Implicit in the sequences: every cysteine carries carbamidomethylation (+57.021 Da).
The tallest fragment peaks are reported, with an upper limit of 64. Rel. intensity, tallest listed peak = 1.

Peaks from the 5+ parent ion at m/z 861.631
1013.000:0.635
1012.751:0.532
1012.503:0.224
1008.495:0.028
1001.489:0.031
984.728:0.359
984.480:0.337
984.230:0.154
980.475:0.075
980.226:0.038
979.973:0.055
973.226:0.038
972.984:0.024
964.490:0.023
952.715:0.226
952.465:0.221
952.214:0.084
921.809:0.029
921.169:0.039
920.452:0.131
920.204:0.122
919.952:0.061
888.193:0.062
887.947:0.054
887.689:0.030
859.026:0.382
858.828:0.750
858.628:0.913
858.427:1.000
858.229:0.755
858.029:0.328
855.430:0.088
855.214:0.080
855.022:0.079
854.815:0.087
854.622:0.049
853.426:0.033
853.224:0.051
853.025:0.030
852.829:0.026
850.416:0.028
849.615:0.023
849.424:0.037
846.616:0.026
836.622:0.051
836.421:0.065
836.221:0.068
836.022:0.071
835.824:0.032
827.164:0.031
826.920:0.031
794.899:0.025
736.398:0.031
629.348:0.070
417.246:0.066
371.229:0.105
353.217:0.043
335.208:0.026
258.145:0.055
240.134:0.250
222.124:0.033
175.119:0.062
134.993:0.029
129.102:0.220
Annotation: y1 +R 175.119 | y3 +LE 417.246 | y11^2+ 629.348 | y13^2+ +VD 736.398 | y35^5+ 835.824 | b2 +EK 258.145 | b3 +L 371.229 | b8 1001.489 | y15-NH3^2+ 849.424 | b2-H2O 240.134 | b3-H2O 353.217 | p-H2O^5+ 858.029 | p-NH3^5+ 858.229 | y35^5+ isotope 836.022 | y35^5+ 2nd isotope 836.221 | y35^5+ 3rd isotope 836.421 | p-NH3^5+ isotope 858.427 | p-NH3^5+ 2nd isotope 858.628 | p-NH3^5+ 3rd isotope 858.828
Call: EKLQEEMLQREEAENTLQSFRQDVDNASLARLDLER, uncertain, 60%; else something unlisted, uncertain, 40%
Measured neutral mass: 4303.119 Da

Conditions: The biological material was derived from Homo sapiens. Sample details: run type: fraction series; material: ureter tissue; clinical group: healthy; extract: whole tissue protein extract, OFFGel isoelectric focusing prefractionation, tryptic digest; method: Q Exactive, 120 min reversed-phase gradient, DDA; fraction: OFFGel fraction 2. Digestion enzyme: trypsin. The fragments were produced by HCD.